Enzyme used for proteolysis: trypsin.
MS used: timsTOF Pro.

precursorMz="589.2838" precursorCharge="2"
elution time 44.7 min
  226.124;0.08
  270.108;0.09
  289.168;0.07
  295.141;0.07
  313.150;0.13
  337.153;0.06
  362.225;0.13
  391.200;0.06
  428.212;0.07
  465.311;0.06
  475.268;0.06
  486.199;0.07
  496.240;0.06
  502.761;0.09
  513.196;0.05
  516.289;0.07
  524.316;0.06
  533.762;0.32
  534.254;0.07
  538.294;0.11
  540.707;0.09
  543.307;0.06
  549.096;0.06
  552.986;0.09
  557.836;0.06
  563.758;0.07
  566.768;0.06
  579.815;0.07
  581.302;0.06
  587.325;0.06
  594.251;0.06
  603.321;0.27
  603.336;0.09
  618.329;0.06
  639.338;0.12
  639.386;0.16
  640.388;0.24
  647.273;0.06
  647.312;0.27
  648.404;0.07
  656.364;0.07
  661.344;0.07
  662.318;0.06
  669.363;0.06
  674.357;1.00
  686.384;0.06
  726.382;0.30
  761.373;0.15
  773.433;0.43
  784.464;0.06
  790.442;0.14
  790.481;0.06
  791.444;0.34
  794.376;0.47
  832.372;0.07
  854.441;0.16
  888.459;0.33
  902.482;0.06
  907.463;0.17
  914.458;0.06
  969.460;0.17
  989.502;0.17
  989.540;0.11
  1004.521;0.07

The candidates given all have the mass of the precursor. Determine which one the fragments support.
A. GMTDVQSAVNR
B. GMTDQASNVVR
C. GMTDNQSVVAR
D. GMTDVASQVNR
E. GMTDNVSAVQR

Answer: D
Match counts for b and y ions: 4 for A, 3 for B, 3 for C, 6 for D and 3 for E.

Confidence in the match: 99%
Explained peaks:
b5-H2O 486.199
y4 516.289
y5 603.321
y6 674.357
y7 773.433
y8 888.459
y9 989.502